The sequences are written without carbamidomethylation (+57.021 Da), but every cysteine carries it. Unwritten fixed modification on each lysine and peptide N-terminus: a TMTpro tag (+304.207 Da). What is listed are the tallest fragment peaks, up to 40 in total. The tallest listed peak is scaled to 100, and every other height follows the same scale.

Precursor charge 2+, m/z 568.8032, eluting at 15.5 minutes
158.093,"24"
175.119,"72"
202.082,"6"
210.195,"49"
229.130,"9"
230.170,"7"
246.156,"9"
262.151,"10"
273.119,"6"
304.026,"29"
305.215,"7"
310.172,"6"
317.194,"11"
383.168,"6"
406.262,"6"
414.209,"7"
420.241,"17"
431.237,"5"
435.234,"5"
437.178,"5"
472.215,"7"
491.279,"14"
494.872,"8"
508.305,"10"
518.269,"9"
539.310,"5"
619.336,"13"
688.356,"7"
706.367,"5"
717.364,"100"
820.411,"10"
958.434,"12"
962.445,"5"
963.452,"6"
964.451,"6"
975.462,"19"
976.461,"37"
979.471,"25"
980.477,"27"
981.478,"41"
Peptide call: DAQSNAAR, very strong
Mods: only the fixed ones | Formula: C39[13C]7H78N14[15N]2O17 | Precursor mass error: +1.1 ppm | Bonds covered: 7 of 7 | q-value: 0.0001 | Protein: ATP-dependent RNA helicase A (Dhx9, A0A8I6ABZ7) | Position in protein: 56-63 | Residues whose order the peaks leave open: none
Fragment matches:
y1-NH3 158.093
y1 175.119
internal SN 202.082
y2-NH3 229.130
y2 246.156
internal SNA 273.119
whole tag 305.215
y3 317.194
y4-NH3 414.209
b1 420.241
y4 431.237
b2 491.279
y5 518.269
b3 619.336
b4-H2O 688.356
b4 706.367
y7 717.364
b5 820.411

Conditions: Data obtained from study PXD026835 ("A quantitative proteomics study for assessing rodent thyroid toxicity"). The material is from Rattus norvegicus. Digestion protease: trypsin. How were the spectra acquired? On Q Exactive HF, using HCD.